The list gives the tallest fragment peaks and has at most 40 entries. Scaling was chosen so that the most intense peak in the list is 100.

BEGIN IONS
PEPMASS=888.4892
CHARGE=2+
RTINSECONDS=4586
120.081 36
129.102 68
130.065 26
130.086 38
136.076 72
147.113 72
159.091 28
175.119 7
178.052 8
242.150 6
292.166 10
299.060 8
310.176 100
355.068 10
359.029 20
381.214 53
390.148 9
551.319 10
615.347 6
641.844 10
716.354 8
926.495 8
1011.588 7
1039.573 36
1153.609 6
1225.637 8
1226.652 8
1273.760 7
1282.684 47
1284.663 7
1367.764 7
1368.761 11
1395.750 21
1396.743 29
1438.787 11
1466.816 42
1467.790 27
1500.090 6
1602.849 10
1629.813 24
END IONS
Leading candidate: C[Pyro-carbamidomethyl]VFLGRPILWGLAYK
Assignment confidence: 70%
Lower-ranked matches: none found
Identified fragments:
310.176,y2
136.076,imm Y
147.113,y1
129.102,y1-H2O
381.214,y3
1282.684,b11
1466.816,b13
130.086,y1-NH3
120.081,imm F
1039.573,b9
1396.743,b12 iso1
159.091,imm W
1395.750,b12
1368.761,a12 iso1
551.319,y5
641.844,b11 2+
292.166,y2-H2O
390.148,b3
716.354,b6
1225.637,b10
926.495,b8
1367.764,a12
1011.588,a9
1273.760,y11
242.150,internal GLA

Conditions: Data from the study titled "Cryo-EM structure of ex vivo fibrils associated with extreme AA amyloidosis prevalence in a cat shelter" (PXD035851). Species sampled: Felis catus. AA amyloid fibrils were extracted post-mortem from the kidney of a domestic short hair cat that died of renal failure in a shelter with high AA amyloidosis prevalence. The fibril extract was analysed by cryo-EM for structure and by LC-MS/MS to identify the fibril protein (serum amyloid A). There is a single proteomics run and no comparison groups. Recorded for this sample: strain: domestic short hair; material: kidney; health: AA amyloidosis with renal failure; setting: animal shelter. The protein sample was treated with trypsin for digestion. These are HCD spectra acquired on Q Exactive.